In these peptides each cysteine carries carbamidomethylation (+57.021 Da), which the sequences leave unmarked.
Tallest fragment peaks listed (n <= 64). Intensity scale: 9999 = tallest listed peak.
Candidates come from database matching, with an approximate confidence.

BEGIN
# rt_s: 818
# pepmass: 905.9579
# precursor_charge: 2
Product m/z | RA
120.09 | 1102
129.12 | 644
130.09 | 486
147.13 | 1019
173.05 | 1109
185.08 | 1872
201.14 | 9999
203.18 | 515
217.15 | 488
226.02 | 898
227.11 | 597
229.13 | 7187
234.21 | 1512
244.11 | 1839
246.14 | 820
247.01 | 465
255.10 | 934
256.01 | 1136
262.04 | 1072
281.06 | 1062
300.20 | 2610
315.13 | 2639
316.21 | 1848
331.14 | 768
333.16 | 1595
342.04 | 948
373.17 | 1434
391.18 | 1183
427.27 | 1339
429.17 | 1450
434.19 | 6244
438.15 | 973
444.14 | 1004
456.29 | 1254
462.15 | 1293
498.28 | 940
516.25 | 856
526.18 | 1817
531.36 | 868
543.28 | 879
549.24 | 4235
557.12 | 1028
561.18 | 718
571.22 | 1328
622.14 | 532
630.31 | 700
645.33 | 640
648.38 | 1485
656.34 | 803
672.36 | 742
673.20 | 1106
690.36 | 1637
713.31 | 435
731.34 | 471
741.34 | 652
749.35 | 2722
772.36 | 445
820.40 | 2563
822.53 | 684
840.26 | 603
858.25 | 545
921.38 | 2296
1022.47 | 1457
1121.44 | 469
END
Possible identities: {"DLAENFVTTATVDTSVK": "firm, 99%"}
Modifications: none; Elemental formula: C78H127N19O30; Theoretical neutral mass: 1809.8996 Da; Intensity explained: 62%; Backbone bonds with an ion: 15 of 16; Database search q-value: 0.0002; Precursor neutral mass: 1809.901 Da; Order taken from the database: D1-L2
Peaks accounted for: {"201.14": "a2", "229.13": "b2", "434.19": "y4", "549.24": "y5", "749.35": "y7", "315.13": "y3-H2O", "300.20": "b3", "820.40": "y8", "921.38": "y9", "526.18": "b5-NH3", "690.36": "b6", "333.16": "y3", "648.38": "y6", "1022.47": "y10", "429.17": "b4", "673.20": "b6-NH3", "120.09": "immonium F", "147.13": "y1", "543.28": "b5", "246.14": "y2", "672.36": "b6-H2O", "561.18": "y11(2+)", "630.31": "y6-H2O", "129.12": "y1-H2O", "731.34": "y7-H2O", "1121.44": "y11", "772.36": "b7-NH3"}

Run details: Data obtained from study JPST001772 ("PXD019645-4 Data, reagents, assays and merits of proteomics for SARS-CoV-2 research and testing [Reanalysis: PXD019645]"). Digestion protease: trypsin. MS instrument: Orbitrap Fusion Lumos. Fragment masses are of low resolution, good to about 0.5 m/z.